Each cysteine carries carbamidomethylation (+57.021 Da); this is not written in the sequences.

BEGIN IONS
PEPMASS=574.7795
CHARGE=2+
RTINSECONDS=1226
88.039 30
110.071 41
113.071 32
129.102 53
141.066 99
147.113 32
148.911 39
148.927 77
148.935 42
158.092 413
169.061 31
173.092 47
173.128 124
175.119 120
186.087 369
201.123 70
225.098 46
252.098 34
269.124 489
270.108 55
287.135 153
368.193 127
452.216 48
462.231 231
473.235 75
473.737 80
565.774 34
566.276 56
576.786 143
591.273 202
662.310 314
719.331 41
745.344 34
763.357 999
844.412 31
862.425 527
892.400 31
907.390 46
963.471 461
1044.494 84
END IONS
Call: NATVTAEGTER
How sure: high
Modified residues: none
Monoisotopic mass: 1147.5469 Da
Matched intensity: 84%
Backbone bonds with an ion: 7 of 10
Observed mass: 1147.544 Da
Peak annotations: 763.36 (y7+); 862.43 (y8+); 269.12 (b3-H2O+); 963.47 (y9+); 158.09 (a2+); 186.09 (b2+); 662.31 (y6+); 462.23 (y4+); 591.27 (y5+); 287.14 (b3+); 368.19 (b4-H2O+); 173.13 (TV-CO internal); 175.12 (y1+); 473.74 (y9-H2O++ iso1); 473.24 (y9-H2O++); 201.12 (TV internal); 270.11 (b3-NH3+); 173.09 (AT internal); 745.34 (y7-H2O+); 565.77 (p-H2O++); 844.41 (y8-H2O+); 169.06 (b2-NH3+)

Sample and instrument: Organism: Prevotella intermedia ATCC 25611 = DSM 20706. Sample details: strain: ATCC 25611. The enzyme used for digestion was trypsin. Recorded on Orbitrap Fusion Lumos.